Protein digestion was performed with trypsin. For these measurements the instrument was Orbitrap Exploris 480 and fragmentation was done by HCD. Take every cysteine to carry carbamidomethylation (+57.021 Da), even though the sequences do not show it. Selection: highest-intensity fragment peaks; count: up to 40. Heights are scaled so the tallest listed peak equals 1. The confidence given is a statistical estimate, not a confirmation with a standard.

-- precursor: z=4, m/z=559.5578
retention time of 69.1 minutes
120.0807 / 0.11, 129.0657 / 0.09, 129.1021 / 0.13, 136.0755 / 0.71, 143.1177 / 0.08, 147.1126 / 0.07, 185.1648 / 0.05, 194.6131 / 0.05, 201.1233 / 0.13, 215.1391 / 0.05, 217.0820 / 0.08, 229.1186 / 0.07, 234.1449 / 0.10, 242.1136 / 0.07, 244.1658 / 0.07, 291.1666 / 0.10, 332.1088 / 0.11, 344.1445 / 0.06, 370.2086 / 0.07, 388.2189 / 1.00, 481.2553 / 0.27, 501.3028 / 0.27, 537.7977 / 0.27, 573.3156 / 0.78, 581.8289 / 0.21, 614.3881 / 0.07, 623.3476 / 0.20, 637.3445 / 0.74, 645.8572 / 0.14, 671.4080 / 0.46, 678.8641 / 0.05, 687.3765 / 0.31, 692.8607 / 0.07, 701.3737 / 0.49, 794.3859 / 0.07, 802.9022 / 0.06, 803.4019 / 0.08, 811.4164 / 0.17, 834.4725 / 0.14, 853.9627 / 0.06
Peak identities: 120.08 (immonium F), 129.10 (y1-18), 136.08 (immonium Y), 147.11 (y1), 194.61 (y4^2), 201.12 (int DL-28), 229.12 (int DL), 234.14 (y2), 242.11 (int PGS), 291.17 (y3), 370.21 (y4-18), 388.22 (y4), 481.26 (b8^2), 501.30 (y5), 537.80 (b9^2), 573.32 (b10^2), 614.39 (y6), 637.34 (b11^2), 671.41 (y7), 692.86 (b12-17^2), 701.37 (b12^2), 802.90 (b14-17^2), 803.40 (b14-17^2 13C), 811.42 (b14^2), 834.47 (y8)
Proposed peptide: MRFAALRDLAQQYGILPGSK (confidence 99%)
Molecular formula: C100H163N29O27S
Monoisotopic mass: 2234.1994 Da
Precursor mass error: +1.2 ppm
Share of listed intensity explained: 80%
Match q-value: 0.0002
Neutral mass: 2234.202 Da